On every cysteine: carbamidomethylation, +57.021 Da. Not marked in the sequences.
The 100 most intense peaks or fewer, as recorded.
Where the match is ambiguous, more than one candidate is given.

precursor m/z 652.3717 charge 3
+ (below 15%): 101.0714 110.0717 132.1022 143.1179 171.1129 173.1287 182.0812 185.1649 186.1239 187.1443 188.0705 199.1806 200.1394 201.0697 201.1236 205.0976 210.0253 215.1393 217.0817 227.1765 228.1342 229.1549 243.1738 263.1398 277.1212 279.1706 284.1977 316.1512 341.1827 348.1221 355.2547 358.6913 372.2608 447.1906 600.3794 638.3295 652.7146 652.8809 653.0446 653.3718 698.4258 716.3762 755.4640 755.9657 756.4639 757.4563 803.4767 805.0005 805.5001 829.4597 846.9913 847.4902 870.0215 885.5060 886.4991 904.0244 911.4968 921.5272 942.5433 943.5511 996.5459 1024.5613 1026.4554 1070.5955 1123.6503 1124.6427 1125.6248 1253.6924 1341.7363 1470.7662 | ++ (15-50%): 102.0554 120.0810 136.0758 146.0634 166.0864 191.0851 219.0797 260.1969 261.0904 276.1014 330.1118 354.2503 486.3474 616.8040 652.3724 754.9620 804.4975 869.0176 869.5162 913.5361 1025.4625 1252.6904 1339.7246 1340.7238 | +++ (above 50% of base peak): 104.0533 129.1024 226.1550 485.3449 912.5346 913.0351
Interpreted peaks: 132.1022 [y1+ +L], 260.1969 [y2+ +K], 485.3449 [y4+ +PK], 243.1738 [y4++], 756.4639 [y7+ +GVD], 885.5060 [y8+ +E], 698.4258 [y12++], 754.9620 [y13++ +I], 804.4975 [y14++ +V], 869.0176 [y15++ +E], 912.5346 [y16++ +S], 219.0797 [b2+ +MS], 348.1221 [b3+ +E], 447.1906 [b4+ +V], 716.3762 [b6+ +IR], 358.6913 [b6++], 829.4597 [b7+ +I], 942.5433 [b8+ +L], 1070.5955 [b9+ +Q], 1470.7662 [b13+], 996.5459 [y9-NH3+], 904.0244 [y16-NH3++], 201.0697 [b2-H2O+], 330.1118 [b3-H2O+], 191.0851 [a2+], 652.3724 [p+++], 199.1806 [internal IL-CO], 217.0817 [internal SE], 226.1550 [internal PK], 227.1765 [internal IL], 316.1512 [internal SEV], 341.1827 [internal DPK], 354.2503 [internal PKK], 101.0714 [immonium Q], 102.0554 [immonium E], 104.0533 [immonium M], 355.2547 [internal PKK M+1], 486.3474 [y4+ M+1], 755.4640 [y13++ M+1], 755.9657 [y13++ M+2], 805.0005 [y14++ M+1], 805.5001 [y14++ M+2], 869.5162 [y15++ M+1], 870.0215 [y15++ M+2], 913.0351 [y16++ M+1], 913.5361 [y16++ M+2], 943.5511 [b8+ M+1]
Matches:
  MSEVIRILQEGVDPKKL: 99%
Modified residues: none | Formula: C86H151N23O26S | Calculated mass: 1954.0921 Da | Precursor mass error: +0.6 ppm | Intensity explained: 60% | Backbone bonds with an ion: 13 of 16 | Source protein: Trifunctional enzyme subunit alpha, mitochondrial (HADHA, P40939) | Residues: 555-571 | Observed mass: 1954.093 Da | Order not fixed by the main ion series: G11-D13, P14-K15

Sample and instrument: The sample originates from Homo sapiens. Sample details: material: prefrontal cortex, sarkosyl-insoluble filament extract; clinical group: FTLD-TDP type C; extract: sarkosyl-insoluble, chymotrypsin digest; fraction: 3. Digestion: chymotrypsin. Fragmentation was carried out by HCD, with Q Exactive Plus as the instrument.